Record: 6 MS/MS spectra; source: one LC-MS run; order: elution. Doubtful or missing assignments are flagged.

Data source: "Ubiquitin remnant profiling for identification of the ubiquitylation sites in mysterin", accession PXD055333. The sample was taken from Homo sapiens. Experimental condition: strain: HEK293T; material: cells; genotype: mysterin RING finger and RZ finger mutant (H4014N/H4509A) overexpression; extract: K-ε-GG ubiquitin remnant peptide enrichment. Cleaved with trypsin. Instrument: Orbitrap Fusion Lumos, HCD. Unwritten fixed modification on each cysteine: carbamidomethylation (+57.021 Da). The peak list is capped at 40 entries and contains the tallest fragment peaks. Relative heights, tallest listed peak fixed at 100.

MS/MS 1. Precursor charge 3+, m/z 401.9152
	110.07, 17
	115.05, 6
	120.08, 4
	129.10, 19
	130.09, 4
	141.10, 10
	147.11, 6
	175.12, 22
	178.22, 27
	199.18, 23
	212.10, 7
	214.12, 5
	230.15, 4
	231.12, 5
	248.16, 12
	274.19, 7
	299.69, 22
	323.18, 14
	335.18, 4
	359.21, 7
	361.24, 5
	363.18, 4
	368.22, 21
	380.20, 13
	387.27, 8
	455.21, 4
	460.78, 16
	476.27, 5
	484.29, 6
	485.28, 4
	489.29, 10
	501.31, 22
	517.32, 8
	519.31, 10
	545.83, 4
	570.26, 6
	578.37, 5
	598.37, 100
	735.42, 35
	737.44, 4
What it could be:
1. LLK[GG]HPNIVR | very strong, 99%
Chemical formula: C54H94N18O13
Matched peaks:
	110.07, 17 <Imm-H>
	115.05, 6 <unassigned>
	120.08, 4 <unassigned>
	129.10, 19 <unassigned>
	130.09, 4 <unassigned>
	141.10, 10 <unassigned>
	147.11, 6 <unassigned>
	175.12, 22 <y1>
	178.22, 27 <unassigned>
	199.18, 23 <a2>
	212.10, 7 <int PN>
	214.12, 5 <unassigned>
	230.15, 4 <unassigned>
	231.12, 5 <unassigned>
	248.16, 12 <unassigned>
	274.19, 7 <y2>
	299.69, 22 <y5 2+>
	323.18, 14 <unassigned>
	335.18, 4 <unassigned>
	359.21, 7 <unassigned>
	361.24, 5 <unassigned>
	363.18, 4 <unassigned>
	368.22, 21 <y6 2+>
	380.20, 13 <int K[GG]H>
	387.27, 8 <y3>
	455.21, 4 <unassigned>
	460.78, 16 <unassigned>
	476.27, 5 <unassigned>
	484.29, 6 <y4-NH3>
	485.28, 4 <unassigned>
	489.29, 10 <y7 2+>
	501.31, 22 <y4>
	517.32, 8 <unassigned>
	519.31, 10 <unassigned>
	545.83, 4 <y8 2+>
	570.26, 6 <unassigned>
	578.37, 5 <unassigned>
	598.37, 100 <y5>
	735.42, 35 <y6>
	737.44, 4 <unassigned>

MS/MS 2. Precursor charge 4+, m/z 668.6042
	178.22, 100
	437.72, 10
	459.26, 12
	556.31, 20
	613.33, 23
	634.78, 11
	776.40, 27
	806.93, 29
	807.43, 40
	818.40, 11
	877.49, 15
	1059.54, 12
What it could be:
1. EKFENLGIQPPK[GG]GVLMYGPPGTGK | strong, 90%
Chemical formula: C121H191N31O35S
Protein: 26S proteasome regulatory subunit 6A (PSMC3, P17980)
Position in protein: 210-233
Matched peaks:
	178.22, 100 <unassigned>
	437.72, 10 <unassigned>
	459.26, 12 <y5>
	556.31, 20 <y6>
	613.33, 23 <y7>
	634.78, 11 <unassigned>
	776.40, 27 <y8>
	806.93, 29 <y15 2+>
	807.43, 40 <y15 2+ 13C>
	818.40, 11 <b7>
	877.49, 15 <unassigned>
	1059.54, 12 <b9>

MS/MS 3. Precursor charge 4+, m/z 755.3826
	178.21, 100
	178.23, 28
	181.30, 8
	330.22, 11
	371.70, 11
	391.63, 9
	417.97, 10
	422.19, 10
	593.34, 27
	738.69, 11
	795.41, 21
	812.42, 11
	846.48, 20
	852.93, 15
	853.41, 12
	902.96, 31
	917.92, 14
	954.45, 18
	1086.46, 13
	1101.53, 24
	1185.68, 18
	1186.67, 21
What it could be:
1. KIGDEYFTFITDCKDPK[GG]ACTILLR | strong, 85%
Chemical formula: C134H212N34O41S2
Protein: T-complex protein 1 subunit gamma (CCT3, P49368)
Position in protein: 354-377
Matched peaks:
	178.21, 100 <unassigned>
	178.23, 28 <unassigned>
	181.30, 8 <unassigned>
	330.22, 11 <unassigned>
	371.70, 11 <unassigned>
	391.63, 9 <unassigned>
	417.97, 10 <unassigned>
	422.19, 10 <unassigned>
	593.34, 27 <y9 2+>
	738.69, 11 <unassigned>
	795.41, 21 <unassigned>
	812.42, 11 <unassigned>
	846.48, 20 <y7>
	852.93, 15 <unassigned>
	853.41, 12 <b7>
	902.96, 31 <y14 2+>
	917.92, 14 <unassigned>
	954.45, 18 <b8>
	1086.46, 13 <unassigned>
	1101.53, 24 <b9>
	1185.68, 18 <y9>
	1186.67, 21 <unassigned>

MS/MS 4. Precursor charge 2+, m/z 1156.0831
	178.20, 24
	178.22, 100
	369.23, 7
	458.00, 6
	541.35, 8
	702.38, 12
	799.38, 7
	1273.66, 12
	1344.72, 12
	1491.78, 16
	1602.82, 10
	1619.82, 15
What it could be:
1. STGEAFVQFASK[GG]EIAENALGK | strong, 90%
Chemical formula: C101H159N27O35
Protein: Heterogeneous nuclear ribonucleoprotein H3 (HNRNPH3, P31942)
Position in protein: 56-76
Matched peaks:
	178.20, 24 <unassigned>
	178.22, 100 <unassigned>
	369.23, 7 <unassigned>
	458.00, 6 <unassigned>
	541.35, 8 <unassigned>
	702.38, 12 <y7>
	799.38, 7 <unassigned>
	1273.66, 12 <y11>
	1344.72, 12 <y12>
	1491.78, 16 <y13>
	1602.82, 10 <y14-NH3>
	1619.82, 15 <y14>

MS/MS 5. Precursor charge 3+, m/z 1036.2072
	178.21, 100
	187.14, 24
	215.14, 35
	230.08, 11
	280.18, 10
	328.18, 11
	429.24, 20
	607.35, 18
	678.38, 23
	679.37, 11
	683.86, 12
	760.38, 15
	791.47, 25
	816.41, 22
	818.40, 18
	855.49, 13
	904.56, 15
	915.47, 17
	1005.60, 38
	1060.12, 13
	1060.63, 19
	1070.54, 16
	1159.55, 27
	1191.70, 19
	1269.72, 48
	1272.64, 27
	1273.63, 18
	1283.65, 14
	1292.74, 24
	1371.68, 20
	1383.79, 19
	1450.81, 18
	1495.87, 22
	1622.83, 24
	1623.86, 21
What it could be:
1. TLVDIAK[GG]SQDAEVGDGTTSVTLLAAEFLK | strong, 90%
Chemical formula: C135H224N34O49
Protein: T-complex protein 1 subunit eta (CCT7, Q99832)
Position in protein: 78-106
Matched peaks:
	178.21, 100 <unassigned>
	187.14, 24 <a2>
	215.14, 35 <b2>
	230.08, 11 <int GDG>
	280.18, 10 <unassigned>
	328.18, 11 <int LVD>
	429.24, 20 <b4>
	607.35, 18 <y5>
	678.38, 23 <y6>
	679.37, 11 <unassigned>
	683.86, 12 <unassigned>
	760.38, 15 <unassigned>
	791.47, 25 <y7>
	816.41, 22 <unassigned>
	818.40, 18 <unassigned>
	855.49, 13 <b7>
	904.56, 15 <y8>
	915.47, 17 <unassigned>
	1005.60, 38 <y9>
	1060.12, 13 <unassigned>
	1060.63, 19 <unassigned>
	1070.54, 16 <unassigned>
	1159.55, 27 <unassigned>
	1191.70, 19 <y11>
	1269.72, 48 <unassigned>
	1272.64, 27 <unassigned>
	1273.63, 18 <unassigned>
	1283.65, 14 <unassigned>
	1292.74, 24 <y12>
	1371.68, 20 <unassigned>
	1383.79, 19 <unassigned>
	1450.81, 18 <y14>
	1495.87, 22 <unassigned>
	1622.83, 24 <y16>
	1623.86, 21 <unassigned>

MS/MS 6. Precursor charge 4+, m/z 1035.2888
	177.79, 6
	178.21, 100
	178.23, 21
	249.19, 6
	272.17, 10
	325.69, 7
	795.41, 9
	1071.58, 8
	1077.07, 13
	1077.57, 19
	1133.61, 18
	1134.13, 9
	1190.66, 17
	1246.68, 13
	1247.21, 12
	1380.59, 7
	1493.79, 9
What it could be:
1. VATAQDDITGDGTTSNVLIIGELLK[GG]QADLYISEGLHPR | weak, 60%
Matched peaks:
	177.79, 6 <unassigned>
	178.21, 100 <unassigned>
	178.23, 21 <unassigned>
	249.19, 6 <unassigned>
	272.17, 10 <y2>
	325.69, 7 <unassigned>
	795.41, 9 <y7>
	1071.58, 8 <unassigned>
	1077.07, 13 <y18 2+>
	1077.57, 19 <y18 2+ 13C>
	1133.61, 18 <y19 2+>
	1134.13, 9 <unassigned>
	1190.66, 17 <unassigned>
	1246.68, 13 <y21 2+>
	1247.21, 12 <unassigned>
	1380.59, 7 <unassigned>
	1493.79, 9 <unassigned>